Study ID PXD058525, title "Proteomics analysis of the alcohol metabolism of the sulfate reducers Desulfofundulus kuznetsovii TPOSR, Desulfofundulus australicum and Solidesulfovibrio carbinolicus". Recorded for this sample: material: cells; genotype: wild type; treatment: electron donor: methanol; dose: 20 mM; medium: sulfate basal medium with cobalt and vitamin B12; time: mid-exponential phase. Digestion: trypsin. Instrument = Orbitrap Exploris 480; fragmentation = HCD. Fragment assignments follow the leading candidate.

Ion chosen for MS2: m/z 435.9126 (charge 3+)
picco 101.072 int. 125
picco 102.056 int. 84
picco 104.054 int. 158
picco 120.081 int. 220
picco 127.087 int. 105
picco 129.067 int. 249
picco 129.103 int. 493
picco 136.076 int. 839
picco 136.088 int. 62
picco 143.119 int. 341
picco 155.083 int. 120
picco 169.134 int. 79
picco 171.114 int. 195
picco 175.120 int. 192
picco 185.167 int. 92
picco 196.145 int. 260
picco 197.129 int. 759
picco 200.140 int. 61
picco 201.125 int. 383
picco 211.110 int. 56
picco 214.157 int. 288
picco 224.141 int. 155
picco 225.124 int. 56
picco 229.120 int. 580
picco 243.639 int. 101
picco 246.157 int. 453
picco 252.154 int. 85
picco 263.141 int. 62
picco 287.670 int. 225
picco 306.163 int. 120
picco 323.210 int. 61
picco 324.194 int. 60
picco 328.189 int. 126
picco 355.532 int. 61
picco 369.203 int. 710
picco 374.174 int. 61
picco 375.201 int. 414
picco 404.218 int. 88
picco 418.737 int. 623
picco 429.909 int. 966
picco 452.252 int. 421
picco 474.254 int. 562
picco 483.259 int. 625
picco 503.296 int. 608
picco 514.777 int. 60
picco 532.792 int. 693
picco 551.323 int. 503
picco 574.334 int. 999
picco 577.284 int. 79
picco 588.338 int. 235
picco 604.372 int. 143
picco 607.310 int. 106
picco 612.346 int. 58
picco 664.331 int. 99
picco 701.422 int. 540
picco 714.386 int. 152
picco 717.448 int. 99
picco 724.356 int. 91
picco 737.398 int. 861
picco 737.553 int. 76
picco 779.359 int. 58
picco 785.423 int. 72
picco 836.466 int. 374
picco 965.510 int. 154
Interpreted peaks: y1 at 175.120; y2 at 246.157; y3 at 375.201; y4 at 503.296; y4++ at 252.154; y5 at 574.334; y5++ at 287.670; y6 at 737.398; y6++ at 369.203; y7 at 836.466; y7++ at 418.737; y8 at 965.510; y8++ at 483.259; y9++ at 532.792; y9+++ at 355.532; y4-NH3++ at 243.639; y8-H2O++ at 474.254; b2-H2O at 224.141; b2-NH3 at 225.124; b3-H2O at 323.210; b3-NH3 at 324.194; b4-H2O at 452.252; b5-H2O at 551.323; b6-H2O at 714.386; b7-H2O at 785.423; a1 at 101.072; a2 at 214.157; prec-H2O+++ at 429.909; int(AK) at 200.140; int(VE-CO) at 201.125; int(VE-H2O) at 211.110; int(VE) at 229.120; int(VY) at 263.141; int(VEV) at 328.189; E immonium at 102.056; Y immonium at 136.076
Matches:
1. QIVEVYAKEAR, probability 0.99
Modified residues: none; Error: +5.4 ppm; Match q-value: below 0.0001; Protein match: Dissimilatory-type sulfite reductase subunit beta (dsrB, A0A4P6HUH6); Observed mass: 1304.716 Da